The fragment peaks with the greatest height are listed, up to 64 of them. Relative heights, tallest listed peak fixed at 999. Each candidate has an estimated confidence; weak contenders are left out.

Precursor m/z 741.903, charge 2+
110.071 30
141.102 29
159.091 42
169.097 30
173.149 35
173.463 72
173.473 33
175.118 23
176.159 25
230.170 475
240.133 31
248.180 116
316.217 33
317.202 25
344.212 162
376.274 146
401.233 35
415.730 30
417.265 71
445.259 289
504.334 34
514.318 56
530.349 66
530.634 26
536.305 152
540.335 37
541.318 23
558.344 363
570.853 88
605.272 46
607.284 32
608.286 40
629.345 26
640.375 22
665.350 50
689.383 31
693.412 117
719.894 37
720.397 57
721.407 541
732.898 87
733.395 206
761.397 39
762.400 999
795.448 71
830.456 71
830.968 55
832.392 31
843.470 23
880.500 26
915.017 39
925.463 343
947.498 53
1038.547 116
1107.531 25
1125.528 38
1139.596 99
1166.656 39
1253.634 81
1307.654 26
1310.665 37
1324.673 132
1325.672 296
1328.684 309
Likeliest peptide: (tmt)-NTLYPEC(cam)K(tmt) (99%)
Mods: a TMT 6/10/11-plex tag on the N-terminus, carbamidomethylation on C7 and a TMT 6/10/11-plex tag on K8; Explained intensity: 65%; Bond coverage: 7 of 7; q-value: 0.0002; Protein match: Glutamate decarboxylase-like protein (CTHT_0017170, G0S2G7); Residues: 172-179; Species: Chaetomium thermophilum; Residues the ladder does not order: none
Fragment annotation: cleaved tag (230.170); a1 (316.217); b1 (344.212); y1 (376.274); a2 (417.265); b2 (445.259); a3 (530.349); y2 (536.305); b3-H2O (540.335); b3-NH3 (541.318); b3 (558.344); y3 (665.350); a4 (693.412); b4 (721.407); precursor-H2O²⁺ (732.898); precursor-NH3²⁺ (733.395); y4 (762.400); y5 (925.463); b6 (947.498); y6 (1038.547); b7 (1107.531); y7 (1139.596)

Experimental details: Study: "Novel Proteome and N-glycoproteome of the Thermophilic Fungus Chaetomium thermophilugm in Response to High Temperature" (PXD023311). Organism(s): Thermochaetoides thermophila. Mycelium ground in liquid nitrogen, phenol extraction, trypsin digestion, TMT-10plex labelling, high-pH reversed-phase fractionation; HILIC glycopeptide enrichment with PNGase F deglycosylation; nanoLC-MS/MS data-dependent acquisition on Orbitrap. Experimental condition: strain: CGMCC 3.17990; material: mycelium; medium: CCM medium; time: 3 days growth; temperature: 30, 50 and 55 °C mixed in one TMT set; fraction: 3. The protease here was trypsin. Fragment spectra were generated by HCD and measured on Q Exactive Plus.